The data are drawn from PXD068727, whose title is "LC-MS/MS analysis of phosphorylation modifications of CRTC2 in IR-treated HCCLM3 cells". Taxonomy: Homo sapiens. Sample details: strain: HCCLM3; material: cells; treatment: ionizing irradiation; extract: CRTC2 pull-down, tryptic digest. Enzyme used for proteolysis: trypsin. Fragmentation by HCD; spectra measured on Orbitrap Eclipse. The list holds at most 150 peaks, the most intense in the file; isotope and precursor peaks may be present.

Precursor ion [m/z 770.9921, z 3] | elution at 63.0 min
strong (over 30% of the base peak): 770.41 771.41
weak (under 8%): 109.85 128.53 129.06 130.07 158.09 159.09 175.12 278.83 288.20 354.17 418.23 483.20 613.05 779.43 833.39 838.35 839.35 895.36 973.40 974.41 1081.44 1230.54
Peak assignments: [(418.23, "y4+"), (838.35, "y7+"), (895.36, "y8+"), (1081.44, "y9+"), (973.40, "b10+"), (1230.54, "b12+"), (159.09, "immonium W"), (839.35, "y7+ iso1"), (974.41, "b10+ iso1")]
First choice: KGGPGSEC[+57.0215]AEWAWGPC[+119.0041]TPSSK
How sure: 40%
Other possibilities: n/a